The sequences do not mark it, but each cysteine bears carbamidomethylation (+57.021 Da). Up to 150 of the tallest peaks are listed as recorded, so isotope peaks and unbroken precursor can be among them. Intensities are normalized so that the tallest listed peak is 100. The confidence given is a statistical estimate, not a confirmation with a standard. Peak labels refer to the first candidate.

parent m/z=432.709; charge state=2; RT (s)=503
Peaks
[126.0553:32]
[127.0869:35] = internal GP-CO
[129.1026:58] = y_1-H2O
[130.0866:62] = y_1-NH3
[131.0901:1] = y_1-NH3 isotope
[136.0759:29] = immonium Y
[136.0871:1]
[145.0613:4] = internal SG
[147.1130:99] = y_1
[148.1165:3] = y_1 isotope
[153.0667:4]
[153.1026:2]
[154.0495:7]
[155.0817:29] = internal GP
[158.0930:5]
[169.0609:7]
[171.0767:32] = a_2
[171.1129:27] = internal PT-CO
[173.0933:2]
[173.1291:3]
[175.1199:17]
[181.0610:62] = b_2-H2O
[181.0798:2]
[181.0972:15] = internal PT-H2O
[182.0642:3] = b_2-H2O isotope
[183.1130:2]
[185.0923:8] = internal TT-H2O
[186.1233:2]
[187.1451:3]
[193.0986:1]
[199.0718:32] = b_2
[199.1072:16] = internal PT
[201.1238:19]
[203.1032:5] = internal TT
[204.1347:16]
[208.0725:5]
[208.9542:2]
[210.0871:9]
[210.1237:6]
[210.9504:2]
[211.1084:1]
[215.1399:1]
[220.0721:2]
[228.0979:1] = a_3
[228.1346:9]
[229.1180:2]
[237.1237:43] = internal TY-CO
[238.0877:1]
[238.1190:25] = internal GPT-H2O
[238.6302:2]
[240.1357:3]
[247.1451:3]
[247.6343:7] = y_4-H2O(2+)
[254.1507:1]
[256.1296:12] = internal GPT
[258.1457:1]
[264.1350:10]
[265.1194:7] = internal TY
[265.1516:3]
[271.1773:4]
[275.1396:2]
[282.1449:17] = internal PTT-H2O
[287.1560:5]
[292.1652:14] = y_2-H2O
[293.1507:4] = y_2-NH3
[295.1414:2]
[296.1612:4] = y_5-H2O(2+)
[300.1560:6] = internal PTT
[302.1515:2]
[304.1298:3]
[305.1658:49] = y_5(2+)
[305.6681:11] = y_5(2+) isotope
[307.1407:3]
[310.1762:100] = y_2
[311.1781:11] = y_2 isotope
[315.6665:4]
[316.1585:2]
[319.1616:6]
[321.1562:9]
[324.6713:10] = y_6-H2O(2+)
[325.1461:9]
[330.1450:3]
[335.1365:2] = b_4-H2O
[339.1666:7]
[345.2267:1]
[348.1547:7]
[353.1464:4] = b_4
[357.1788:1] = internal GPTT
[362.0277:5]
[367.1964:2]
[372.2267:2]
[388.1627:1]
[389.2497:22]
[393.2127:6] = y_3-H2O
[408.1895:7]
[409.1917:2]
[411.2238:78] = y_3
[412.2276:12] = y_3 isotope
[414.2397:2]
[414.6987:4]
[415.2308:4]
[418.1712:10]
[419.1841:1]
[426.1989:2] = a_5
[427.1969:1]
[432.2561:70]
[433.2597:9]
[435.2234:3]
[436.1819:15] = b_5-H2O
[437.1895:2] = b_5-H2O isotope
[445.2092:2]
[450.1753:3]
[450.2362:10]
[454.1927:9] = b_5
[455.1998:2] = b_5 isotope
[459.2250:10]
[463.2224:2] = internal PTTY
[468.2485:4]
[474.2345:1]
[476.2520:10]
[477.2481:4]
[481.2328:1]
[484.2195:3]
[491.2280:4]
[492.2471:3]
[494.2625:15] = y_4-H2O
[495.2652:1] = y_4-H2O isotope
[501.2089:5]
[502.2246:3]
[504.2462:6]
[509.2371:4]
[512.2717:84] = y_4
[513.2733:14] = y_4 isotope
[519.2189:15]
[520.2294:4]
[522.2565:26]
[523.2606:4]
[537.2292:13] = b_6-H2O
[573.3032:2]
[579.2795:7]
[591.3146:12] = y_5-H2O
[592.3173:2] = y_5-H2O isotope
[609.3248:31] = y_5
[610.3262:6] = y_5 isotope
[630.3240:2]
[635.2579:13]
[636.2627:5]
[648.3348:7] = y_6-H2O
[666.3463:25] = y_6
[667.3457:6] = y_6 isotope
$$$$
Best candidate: (-18.01)-ESGPTTYK (75%)

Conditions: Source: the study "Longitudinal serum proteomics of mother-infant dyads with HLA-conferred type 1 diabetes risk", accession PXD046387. Sample: Homo sapiens. Serum proteomes were profiled longitudinally in mother-infant dyads with HLA-conferred type 1 diabetes susceptibility, where infants were weaned to extensively hydrolyzed or regular infant formula. Maternal samples were taken in pregnancy, at delivery and postpartum, and infant samples from cord blood onward, to study feeding effects, dyad correlations and perinatal and age-related changes. Recorded for this sample: material: serum; clinical group: HLA-conferred type 1 diabetes risk. Protease used: trypsin. Spectra from Q Exactive HF, fragmentation method HCD.